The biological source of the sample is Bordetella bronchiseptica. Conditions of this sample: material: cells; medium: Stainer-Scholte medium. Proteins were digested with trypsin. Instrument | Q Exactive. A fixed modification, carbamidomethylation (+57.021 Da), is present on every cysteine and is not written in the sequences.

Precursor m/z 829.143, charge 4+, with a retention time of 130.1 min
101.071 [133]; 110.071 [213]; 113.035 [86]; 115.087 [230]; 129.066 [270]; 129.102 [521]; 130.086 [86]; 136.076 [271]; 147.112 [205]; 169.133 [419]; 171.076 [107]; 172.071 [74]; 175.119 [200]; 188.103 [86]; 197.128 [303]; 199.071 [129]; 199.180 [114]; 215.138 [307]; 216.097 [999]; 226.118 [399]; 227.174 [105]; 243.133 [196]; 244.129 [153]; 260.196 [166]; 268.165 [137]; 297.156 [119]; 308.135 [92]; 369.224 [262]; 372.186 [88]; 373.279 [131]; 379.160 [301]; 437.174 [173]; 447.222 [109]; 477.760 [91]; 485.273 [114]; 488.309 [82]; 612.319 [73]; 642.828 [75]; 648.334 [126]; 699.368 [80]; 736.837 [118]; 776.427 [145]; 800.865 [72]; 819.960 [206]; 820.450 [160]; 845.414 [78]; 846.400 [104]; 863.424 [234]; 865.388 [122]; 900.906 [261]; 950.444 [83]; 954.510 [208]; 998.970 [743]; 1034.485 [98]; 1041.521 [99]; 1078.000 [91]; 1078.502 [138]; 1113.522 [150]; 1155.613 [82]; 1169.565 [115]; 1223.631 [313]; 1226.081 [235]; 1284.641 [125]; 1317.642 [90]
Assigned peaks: 101.071 (imm. Q) | 136.076 (imm. Y) | 169.133 (internal PV-CO) | 175.119 (y1) | 188.103 (a2) | 197.128 (internal PV) | 199.071 (b2-NH3) | 216.097 (b2) | 226.118 (internal QP) | 244.129 (internal DK) | 268.165 (internal APV) | 297.156 (internal PQA) | 369.224 (y3) | 372.186 (internal DKQ) | 379.160 (b3) | 477.760 (y8++) | 485.273 (internal LDKQ) | 736.837 (y12++) | 800.865 (y13++) | 845.414 (b7-H2O) | 846.400 (b7-NH3) | 863.424 (b7) | 865.388 (y14++) | 900.906 (y15++) | 950.444 (y16++) | 954.510 (y8) | 998.970 (y17++) | 1034.485 (y18++) | 1078.000 (y19++) | 1078.502 (y19++ isotope) | 1113.522 (y20++) | 1226.081 (y22++) | 1317.642 (b12)
Sequence: TNYLDKQPQASAPVAEQGCWDATQERPPR (99%)
Modifications: only the fixed ones
Molecular formula: C141H217N43O48S
Matched intensity: 59%
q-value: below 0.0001
From protein: N-acetyltransferase YedL (L490_4259, A0ABR4RIH7)
Position in protein: 160-188
Taxon: Bordetella bronchiseptica
Stretches of unproven order: T1-N2, L4-Q7, P8-Q9, G18-D21, A22-R26